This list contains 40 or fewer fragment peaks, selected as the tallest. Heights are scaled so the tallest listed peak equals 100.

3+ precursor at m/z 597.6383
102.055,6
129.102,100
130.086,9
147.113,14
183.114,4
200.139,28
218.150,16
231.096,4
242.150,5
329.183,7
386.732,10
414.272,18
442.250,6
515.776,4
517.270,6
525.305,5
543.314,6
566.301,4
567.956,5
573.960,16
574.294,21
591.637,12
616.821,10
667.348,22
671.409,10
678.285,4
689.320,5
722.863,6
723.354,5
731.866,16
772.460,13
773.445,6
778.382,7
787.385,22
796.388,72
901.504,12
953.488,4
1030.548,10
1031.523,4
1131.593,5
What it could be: {"AKEETTTEETKEPVAK": "very high, 99%"}
Bonds covered: 14 of 15
Taxon: Cellulophaga lytica
Matched peaks: 102.055: immonium E, 129.102: y1-H2O, 130.086: y1-NH3, 147.113: y1, 183.114: b2-NH3, 200.139: b2, 218.150: y2, 231.096: ET internal, 329.183: b3, 386.732: y7^2, 414.272: y4, 442.250: y8-H2O^2, 515.776: y9^2, 525.305: y5-H2O, 543.314: y5, 566.301: y10^2, 573.960: y15^3, 574.294: y15^3 iso1, 591.637: precursor-H2O^3, 616.821: y11^2, 667.348: y12^2, 671.409: y6, 689.320: b12^2, 722.863: y13-H2O^2, 723.354: y13-NH3^2, 731.866: y13^2, 772.460: y7, 778.382: b14-H2O^2, 787.385: b14^2, 796.388: y14^2, 901.504: y8, 1030.548: y9, 1131.593: y10

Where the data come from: The study covers Cellulophaga lytica and Pseudosulfitobacter pseudonitzschiae. Cells harvested from RMAR agar plates, lysed in SDS/DTT buffer by sonication, digested using protein aggregation capture on microparticles; nano-LC (nLC1000) Orbitrap Exploris 480 data-dependent MS/MS, label-free quantification with MaxQuant. Experimental condition: material: cells from agar colonies; medium: RMAR agar (1.2% agar). For digestion, trypsin was used. Setup: Orbitrap Exploris 480, HCD.